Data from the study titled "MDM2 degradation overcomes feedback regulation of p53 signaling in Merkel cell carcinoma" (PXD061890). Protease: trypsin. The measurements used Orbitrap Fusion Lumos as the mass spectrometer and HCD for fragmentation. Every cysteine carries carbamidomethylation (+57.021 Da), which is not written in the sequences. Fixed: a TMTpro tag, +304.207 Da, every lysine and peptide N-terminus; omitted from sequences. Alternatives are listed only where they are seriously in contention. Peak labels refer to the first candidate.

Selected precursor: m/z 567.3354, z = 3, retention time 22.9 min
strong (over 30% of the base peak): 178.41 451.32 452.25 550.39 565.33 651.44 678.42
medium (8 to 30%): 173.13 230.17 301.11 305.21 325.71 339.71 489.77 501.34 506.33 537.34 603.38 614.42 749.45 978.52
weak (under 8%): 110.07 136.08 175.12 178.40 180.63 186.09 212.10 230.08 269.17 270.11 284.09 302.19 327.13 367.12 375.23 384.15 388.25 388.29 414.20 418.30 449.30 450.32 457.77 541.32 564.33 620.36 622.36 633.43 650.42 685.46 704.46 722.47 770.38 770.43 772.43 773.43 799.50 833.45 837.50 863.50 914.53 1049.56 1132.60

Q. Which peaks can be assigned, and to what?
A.
ion	m/z
y1 +K	451.32
y2 +V	550.39
y3 +T	651.44
y4 +A	722.47
y5 +D	837.50
b1 +M[Oxidation]	452.25
b2 +I	565.33
b3 +I	678.42
b4 +A	749.45
b5 +N	863.50
b6 +D	978.52
b7 +A	1049.56
y3-H2O	633.43
y4-H2O	704.46
b2-CH4SO	501.34
b3-CH4SO	614.42
b4-CH4SO	685.46
b5-CH4SO	799.50
b6-CH4SO	914.53
b8-H2O	1132.60
a2	537.34
a3	650.42
internal-AN	186.09
internal-ND	230.08
internal-AND	301.11
internal-IAND	414.20
intact tag	305.21

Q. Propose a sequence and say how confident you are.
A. M[Oxidation]IIANDATVK, probability 99%

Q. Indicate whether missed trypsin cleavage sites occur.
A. None.

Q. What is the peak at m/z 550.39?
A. The peak at m/z 550.39 comes from y2, that is, the last 2 residues (VK), charge 1+.